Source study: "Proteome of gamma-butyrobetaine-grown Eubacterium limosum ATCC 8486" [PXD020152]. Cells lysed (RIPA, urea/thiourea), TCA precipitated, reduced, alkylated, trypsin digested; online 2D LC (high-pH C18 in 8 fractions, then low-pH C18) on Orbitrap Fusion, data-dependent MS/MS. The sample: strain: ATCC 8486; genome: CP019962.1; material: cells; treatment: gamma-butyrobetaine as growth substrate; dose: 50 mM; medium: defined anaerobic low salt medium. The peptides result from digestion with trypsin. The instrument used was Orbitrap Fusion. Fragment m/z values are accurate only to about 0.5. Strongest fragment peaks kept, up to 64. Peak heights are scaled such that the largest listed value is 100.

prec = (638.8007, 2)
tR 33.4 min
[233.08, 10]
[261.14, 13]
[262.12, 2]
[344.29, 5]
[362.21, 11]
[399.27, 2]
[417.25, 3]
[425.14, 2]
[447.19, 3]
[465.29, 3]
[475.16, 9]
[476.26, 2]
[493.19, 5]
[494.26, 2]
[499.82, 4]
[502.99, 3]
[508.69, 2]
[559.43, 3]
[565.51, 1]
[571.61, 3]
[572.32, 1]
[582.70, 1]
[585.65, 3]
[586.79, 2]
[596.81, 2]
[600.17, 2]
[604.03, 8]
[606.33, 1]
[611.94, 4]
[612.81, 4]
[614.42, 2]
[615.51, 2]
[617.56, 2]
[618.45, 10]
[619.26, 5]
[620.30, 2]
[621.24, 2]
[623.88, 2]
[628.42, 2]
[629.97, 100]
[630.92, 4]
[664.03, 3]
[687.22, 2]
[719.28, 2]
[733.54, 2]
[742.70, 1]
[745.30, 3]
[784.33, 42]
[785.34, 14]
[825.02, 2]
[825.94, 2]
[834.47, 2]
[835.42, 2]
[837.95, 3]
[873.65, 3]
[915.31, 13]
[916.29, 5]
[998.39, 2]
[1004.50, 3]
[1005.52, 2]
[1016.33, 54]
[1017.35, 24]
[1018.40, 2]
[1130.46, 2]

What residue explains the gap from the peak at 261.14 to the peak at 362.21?
The residue matching the gap of 101.07 is threonine (T), residue mass 101.05.

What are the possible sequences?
{"FLTMPFDYDK": "firm"}

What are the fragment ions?
425.14: y3
687.22: y5
784.33: y6
915.31: y7
1016.33: y8
508.69: y8²⁺
261.14: b2
362.21: b3
493.19: b4
1130.46: b9
475.16: b4-H2O
233.08: a2
465.29: a4
629.97: precursor-H2O²⁺
476.26: b4-H2O M+1
494.26: b4 M+1
785.34: y6 M+1
916.29: y7 M+1
1017.35: y8 M+1